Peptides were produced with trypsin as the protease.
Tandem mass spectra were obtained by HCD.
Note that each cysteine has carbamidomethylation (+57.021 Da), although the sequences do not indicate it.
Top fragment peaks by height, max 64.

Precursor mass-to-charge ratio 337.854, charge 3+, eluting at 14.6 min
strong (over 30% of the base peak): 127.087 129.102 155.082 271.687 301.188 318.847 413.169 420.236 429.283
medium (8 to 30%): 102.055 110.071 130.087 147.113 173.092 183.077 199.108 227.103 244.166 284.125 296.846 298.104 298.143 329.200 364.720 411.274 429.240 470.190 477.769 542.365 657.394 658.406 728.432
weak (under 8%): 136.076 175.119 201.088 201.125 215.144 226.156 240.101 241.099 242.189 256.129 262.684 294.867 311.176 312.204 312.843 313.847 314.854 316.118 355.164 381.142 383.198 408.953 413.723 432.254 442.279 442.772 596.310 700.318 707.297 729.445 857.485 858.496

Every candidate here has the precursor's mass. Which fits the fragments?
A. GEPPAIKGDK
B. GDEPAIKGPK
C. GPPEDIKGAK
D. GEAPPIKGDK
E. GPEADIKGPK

Chosen: E (GPEADIKGPK). b and y ions matched: 5 for A, 9 for B, 5 for C, 5 for D and 17 for E.

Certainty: near certain
Peak identities:
* 102.055 = imm. E
* 127.087 = a2
* 129.102 = y1-H2O
* 130.087 = y1-NH3
* 147.113 = y1
* 155.082 = b2
* 173.092 = int. EA-CO
* 183.077 = int. EA-H2O
* 199.108 = int. PE-CO
* 201.088 = int. EA
* 215.144 = y4^2
* 226.156 = y2-H2O
* 227.103 = int. PE
* 242.189 = int. IK
* 244.166 = y2
* 256.129 = a3
* 271.687 = y5^2
* 284.125 = b3
* 298.143 = int. PEA
* 301.188 = y3
* 318.847 = y9^3
* 329.200 = y6^2
* 355.164 = b4
* 364.720 = y7^2
* 411.274 = y4-H2O
* 413.169 = int. PEAD
* 420.236 = y8-H2O^2
* 429.240 = y8^2
* 429.283 = y4
* 470.190 = b5
* 477.769 = y9^2
* 542.365 = y5
* 657.394 = y6
* 728.432 = y7